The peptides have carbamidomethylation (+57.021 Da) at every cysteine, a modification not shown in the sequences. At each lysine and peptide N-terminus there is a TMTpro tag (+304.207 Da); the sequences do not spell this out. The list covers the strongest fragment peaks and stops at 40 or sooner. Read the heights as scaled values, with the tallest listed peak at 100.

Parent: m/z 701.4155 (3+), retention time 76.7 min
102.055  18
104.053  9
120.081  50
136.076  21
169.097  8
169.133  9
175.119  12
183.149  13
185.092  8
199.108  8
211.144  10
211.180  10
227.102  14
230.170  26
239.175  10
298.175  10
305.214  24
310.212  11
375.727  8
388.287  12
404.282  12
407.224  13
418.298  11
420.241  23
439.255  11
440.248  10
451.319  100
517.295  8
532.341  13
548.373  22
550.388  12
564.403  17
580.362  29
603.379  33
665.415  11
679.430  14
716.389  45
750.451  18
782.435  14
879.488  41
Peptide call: PAENPVVVDLVDVK (prob. 80%)
Neutral mass: 2101.225 Da
Peak identities:
102.055  18 <imm(E)>
104.053  9 <n/a>
120.081  50 <n/a>
136.076  21 <n/a>
169.097  8 <n/a>
169.133  9 <n/a>
175.119  12 <n/a>
183.149  13 <n/a>
185.092  8 <n/a>
199.108  8 <n/a>
211.144  10 <n/a>
211.180  10 <n/a>
227.102  14 <n/a>
230.170  26 <n/a>
239.175  10 <n/a>
298.175  10 <n/a>
305.214  24 <intact tag>
310.212  11 <n/a>
375.727  8 <n/a>
388.287  12 <n/a>
404.282  12 <n/a>
407.224  13 <n/a>
418.298  11 <n/a>
420.241  23 <n/a>
439.255  11 <n/a>
440.248  10 <n/a>
451.319  100 <y1>
517.295  8 <n/a>
532.341  13 <n/a>
548.373  22 <n/a>
550.388  12 <y2>
564.403  17 <n/a>
580.362  29 <n/a>
603.379  33 <n/a>
665.415  11 <y3>
679.430  14 <n/a>
716.389  45 <b4>
750.451  18 <n/a>
782.435  14 <n/a>
879.488  41 <n/a>

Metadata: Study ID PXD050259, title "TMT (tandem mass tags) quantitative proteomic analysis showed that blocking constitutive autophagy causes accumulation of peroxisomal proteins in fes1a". The origin of the sample is Arabidopsis thaliana. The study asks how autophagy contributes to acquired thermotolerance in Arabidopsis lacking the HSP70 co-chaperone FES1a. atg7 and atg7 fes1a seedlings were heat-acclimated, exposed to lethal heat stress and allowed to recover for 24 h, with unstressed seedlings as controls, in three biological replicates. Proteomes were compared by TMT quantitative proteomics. Enzymatic digestion was performed using trypsin. Fragmentation: HCD; instrument: Q Exactive HF.